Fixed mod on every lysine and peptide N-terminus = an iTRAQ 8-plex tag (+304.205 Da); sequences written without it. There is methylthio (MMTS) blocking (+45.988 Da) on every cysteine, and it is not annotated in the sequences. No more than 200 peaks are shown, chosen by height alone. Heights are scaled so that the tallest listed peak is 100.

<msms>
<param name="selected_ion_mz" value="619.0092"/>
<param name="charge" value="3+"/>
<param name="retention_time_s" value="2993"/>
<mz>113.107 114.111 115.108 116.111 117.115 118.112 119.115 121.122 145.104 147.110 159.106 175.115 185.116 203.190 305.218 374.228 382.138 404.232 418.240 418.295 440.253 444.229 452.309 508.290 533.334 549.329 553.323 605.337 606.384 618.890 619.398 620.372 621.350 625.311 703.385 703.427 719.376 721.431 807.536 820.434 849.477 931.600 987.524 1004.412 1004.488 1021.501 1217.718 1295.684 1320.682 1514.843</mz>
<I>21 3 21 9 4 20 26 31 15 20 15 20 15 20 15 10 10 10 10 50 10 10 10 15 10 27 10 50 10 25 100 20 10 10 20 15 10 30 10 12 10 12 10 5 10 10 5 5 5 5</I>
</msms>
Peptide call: LMATLSNTNPSFVR (almost certain, 99%)
Mods: only the fixed ones; Share of listed intensity explained: 45%; Backbone bonds with an ion: 9 of 13; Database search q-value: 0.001; From protein: Myosin-14 (MYH14, Q7Z406); Residues: 681-694; Species: Homo sapiens; Observed mass: 1854.006 Da; Order taken from the database: A3-T4, S6-N7, S11-V13
Fragment matches: b1 418.295, y5 605.337, tag reporter 121.122, b4 721.431, b2 549.329, tag reporter 119.115, tag reporter 113.107, tag reporter 115.108, y1 175.115, tag reporter 118.112, y4 508.290, y7 820.434, y3-17 404.232, y6 719.376, y9-17 1004.488, y9 1021.501, tag reporter 116.111, tag reporter 117.115, tag reporter 114.111

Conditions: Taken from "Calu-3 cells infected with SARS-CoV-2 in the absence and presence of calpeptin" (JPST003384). In terms of species, the sample is from Homo sapiens. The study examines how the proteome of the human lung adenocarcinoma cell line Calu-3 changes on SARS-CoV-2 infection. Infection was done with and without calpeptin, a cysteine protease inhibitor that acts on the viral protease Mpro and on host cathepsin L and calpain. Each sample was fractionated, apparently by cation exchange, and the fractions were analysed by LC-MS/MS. Sample conditions: strain: Calu-3; material: cells. Digest: trypsin. The instrument in this experiment was TripleTOF 5600.